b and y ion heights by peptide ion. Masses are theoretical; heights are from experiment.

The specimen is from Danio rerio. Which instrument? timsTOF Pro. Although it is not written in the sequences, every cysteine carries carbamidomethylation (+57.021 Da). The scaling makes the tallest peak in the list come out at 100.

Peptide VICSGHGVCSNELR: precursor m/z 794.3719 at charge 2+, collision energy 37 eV
213.160 55 b2
288.203 47 y2
373.190 100 b3
417.246 56 y3
460.222 44 b4
517.244 35 b5
531.289 45 y4
618.321 64 y5
654.303 65 b6
711.324 63 b7
778.351 51 y6
810.393 71 b8
877.420 35 y7
934.441 40 y8
970.423 14 b9
1057.455 14 b10
1071.500 78 y9
1128.521 23 y10
1215.553 72 y11
1375.584 60 y12

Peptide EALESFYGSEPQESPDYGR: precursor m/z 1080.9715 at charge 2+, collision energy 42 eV
232.140 44 y2
314.171 86 b3
395.204 58 y3
443.214 26 b4
510.231 33 y4
530.246 23 b5
607.283 100 y5
677.314 63 b6
694.315 83 y6
823.358 46 y7
840.377 38 b7
897.399 22 b8
951.417 12 y8
984.431 14 b9
1048.469 64 y9
1113.474 25 b10
1177.512 28 y10
1264.544 26 y11
1321.566 9 y12
1338.585 24 b12
1484.629 9 y13

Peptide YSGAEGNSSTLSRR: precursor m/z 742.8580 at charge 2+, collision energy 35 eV
251.103 53 b2
308.124 63 b3
379.161 79 b4
508.204 21 b5
531.336 100 y4
977.512 51 y9

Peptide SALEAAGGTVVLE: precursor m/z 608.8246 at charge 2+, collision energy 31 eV
261.145 30 y2
272.160 48 b3
360.213 38 y3
401.203 48 b4
472.240 100 b5
543.277 35 b6
560.329 50 y5
600.299 48 b7
657.320 33 b8
745.409 31 y8
758.368 28 b9
816.446 51 y9
857.436 49 b10
945.489 26 y10
956.505 54 b11

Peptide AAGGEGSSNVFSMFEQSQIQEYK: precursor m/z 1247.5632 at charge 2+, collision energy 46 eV
257.124 23 b4
310.176 60 y2
386.167 51 b5
439.219 61 y3
443.188 39 b6
530.221 44 b7
567.277 100 y4
617.253 43 b8
680.361 61 y5
731.295 8 b9
808.420 43 y6
830.364 56 b10
895.452 72 y7
977.432 73 b11
1023.511 20 y8
1064.464 26 b12
1152.553 12 y9
1195.505 41 b13
1299.622 8 y10
1342.573 40 b14
1471.616 8 b15
1664.762 10 y13

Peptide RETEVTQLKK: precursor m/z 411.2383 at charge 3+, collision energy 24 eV
275.208 63 y2
286.151 23 b2
387.199 29 b3
388.292 37 y3
516.241 100 b4
516.350 10 y4
615.310 17 b5
617.398 51 y5
716.357 35 b6
716.466 37 y6

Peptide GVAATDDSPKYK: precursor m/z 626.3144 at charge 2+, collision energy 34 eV
228.134 48 b3
299.171 33 b4
310.176 43 y2
400.219 35 b5
438.271 83 y3
515.246 23 b6
535.324 100 y4
622.356 72 y5
630.273 12 b7
717.305 22 b8
737.383 49 y6
814.358 8 b9
852.410 71 y7
942.453 17 b10
953.457 47 y8
1024.495 18 y9
1095.532 8 y10
1105.516 10 b11

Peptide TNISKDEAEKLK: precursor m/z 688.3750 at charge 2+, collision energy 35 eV
216.098 69 b2
260.197 71 y2
329.182 49 b3
388.292 100 y3
416.214 23 b4
517.334 29 y4
588.372 51 y5
659.336 83 b6
717.414 60 y6
788.378 31 b7
832.441 28 y7
960.536 58 y8
988.458 15 b9
1047.568 55 y9
1116.553 14 b10
1160.652 32 y10

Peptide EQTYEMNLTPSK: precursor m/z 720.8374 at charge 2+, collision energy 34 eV
234.145 6 y2
258.108 24 b2
331.198 100 y3
359.156 11 b3
432.245 50 y4
522.219 22 b4
545.329 12 y5
651.262 5 b5
659.372 40 y6
782.303 4 b6
790.413 51 y7
896.345 11 b7
919.455 47 y8
1009.430 4 b8
1082.519 23 y9
1183.566 42 y10

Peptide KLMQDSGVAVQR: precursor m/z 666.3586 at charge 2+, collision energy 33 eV
242.186 9 b2
373.227 71 b3
402.246 11 y3
473.283 26 y4
501.285 70 b4
572.352 32 y5
616.312 46 b5
629.373 42 y6
703.344 19 b6
716.405 100 y7
831.432 71 y8
859.434 9 b8
930.471 15 b9
959.490 35 y9
1029.540 7 b10
1090.531 61 y10
1157.598 32 b11
1203.615 35 y11

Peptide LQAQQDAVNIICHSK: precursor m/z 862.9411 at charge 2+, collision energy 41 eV
242.150 31 b2
313.187 55 b3
371.204 88 y3
441.246 57 b4
531.234 94 y4
569.304 36 b5
644.318 36 y5
684.331 27 b6
755.368 36 b7
757.403 16 y6
854.437 100 b8
871.445 42 y7
968.480 22 b9
970.514 17 y8
1041.551 13 y9
1081.564 32 b10
1156.578 7 y10
1194.648 27 b11
1284.636 20 y11
1412.695 8 y12

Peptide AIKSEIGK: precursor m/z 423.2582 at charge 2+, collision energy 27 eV
400.255 61 b4
446.261 12 y4
533.293 27 y5
642.382 58 b6
661.388 100 y6
699.404 22 b7
774.472 12 y7